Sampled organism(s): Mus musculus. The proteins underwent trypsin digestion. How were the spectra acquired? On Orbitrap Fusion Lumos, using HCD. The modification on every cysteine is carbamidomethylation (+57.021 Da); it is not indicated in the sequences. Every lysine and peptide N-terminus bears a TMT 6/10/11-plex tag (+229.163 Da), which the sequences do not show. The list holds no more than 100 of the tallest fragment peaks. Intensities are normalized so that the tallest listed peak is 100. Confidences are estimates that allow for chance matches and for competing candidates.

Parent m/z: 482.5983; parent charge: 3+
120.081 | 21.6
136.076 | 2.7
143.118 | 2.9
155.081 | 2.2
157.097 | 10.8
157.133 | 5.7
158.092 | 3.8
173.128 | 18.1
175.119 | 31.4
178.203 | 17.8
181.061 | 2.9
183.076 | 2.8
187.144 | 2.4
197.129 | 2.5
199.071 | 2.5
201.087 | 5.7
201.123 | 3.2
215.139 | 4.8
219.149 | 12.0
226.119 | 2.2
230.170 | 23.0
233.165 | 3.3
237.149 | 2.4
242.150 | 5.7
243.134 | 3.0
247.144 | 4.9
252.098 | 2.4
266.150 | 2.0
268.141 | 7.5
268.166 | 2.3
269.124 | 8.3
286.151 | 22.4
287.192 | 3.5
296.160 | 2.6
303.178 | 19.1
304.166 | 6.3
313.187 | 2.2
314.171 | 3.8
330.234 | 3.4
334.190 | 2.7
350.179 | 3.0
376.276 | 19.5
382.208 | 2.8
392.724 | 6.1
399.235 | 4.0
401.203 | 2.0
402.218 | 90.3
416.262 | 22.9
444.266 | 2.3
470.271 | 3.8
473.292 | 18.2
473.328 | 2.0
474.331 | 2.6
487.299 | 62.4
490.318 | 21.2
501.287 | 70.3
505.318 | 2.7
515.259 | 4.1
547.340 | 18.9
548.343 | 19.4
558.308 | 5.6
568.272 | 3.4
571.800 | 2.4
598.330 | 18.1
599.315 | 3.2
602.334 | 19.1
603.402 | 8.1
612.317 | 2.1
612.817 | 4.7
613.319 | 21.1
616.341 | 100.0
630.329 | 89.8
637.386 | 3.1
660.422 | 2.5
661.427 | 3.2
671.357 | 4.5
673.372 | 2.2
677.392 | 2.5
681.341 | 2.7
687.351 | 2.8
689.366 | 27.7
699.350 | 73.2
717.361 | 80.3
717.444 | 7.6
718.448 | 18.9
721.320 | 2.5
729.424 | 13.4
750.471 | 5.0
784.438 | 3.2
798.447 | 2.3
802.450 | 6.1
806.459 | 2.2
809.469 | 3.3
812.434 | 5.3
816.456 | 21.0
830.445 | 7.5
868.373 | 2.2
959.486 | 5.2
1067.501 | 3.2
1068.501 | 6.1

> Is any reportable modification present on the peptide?
None.

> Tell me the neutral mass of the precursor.
From (m/z − 1.00728) × 3 we get 1444.773 Da.

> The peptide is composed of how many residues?
11 residues in total.

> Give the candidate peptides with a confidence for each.
GDVESIEAIQR (confident)

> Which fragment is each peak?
{"y(5)": 616.341, "b(2)": 402.218, "b(4)": 630.329, "b(5)": 717.361, "b(5)-H2O": 699.350, "b(3)": 501.287, "y(4)": 487.299, "y(1)": 175.119, "a(5)": 689.366, "intact tag": 230.170, "y(3)": 416.262, "y(2)-NH3": 286.151, "y(7)": 816.456, "y(2)": 303.178, "a(4)": 602.334, "a(3)": 473.292, "y(5)-H2O": 598.330, "internal-SI-CO": 173.128, "y(6)": 729.424, "b(6)": 830.445, "a(6)": 802.450, "internal-IQ": 242.150, "internal-EA": 201.087, "b(6)-H2O": 812.434, "b(7)": 959.486, "internal-IE-CO": 215.139, "y(3)-NH3": 399.235, "y(1)-NH3": 158.092, "internal-IEA": 314.171, "y(4)-NH3": 470.271, "b(1)": 287.192, "y(5)-NH3": 599.315, "internal-SI": 201.123, "internal-IE": 243.134, "internal-EA-H2O": 183.076, "internal-IEA-H2O": 296.160, "y(7)-H2O": 798.447, "internal-AIQ": 313.187, "b(4)-H2O": 612.317, "internal-SIEA": 401.203}

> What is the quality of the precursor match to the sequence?
The theoretical value, m/z 482.5981, yields a relative error of +0.4 ppm.

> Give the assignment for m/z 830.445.
The m/z 830.445 peak is b(6), meaning the first 6 residues (GDVESI), charge 1+.

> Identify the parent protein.
Leucine-rich PPR motif-containing protein, mitochondrial (Lrpprc, Q6PB66), residues 1152 to 1162.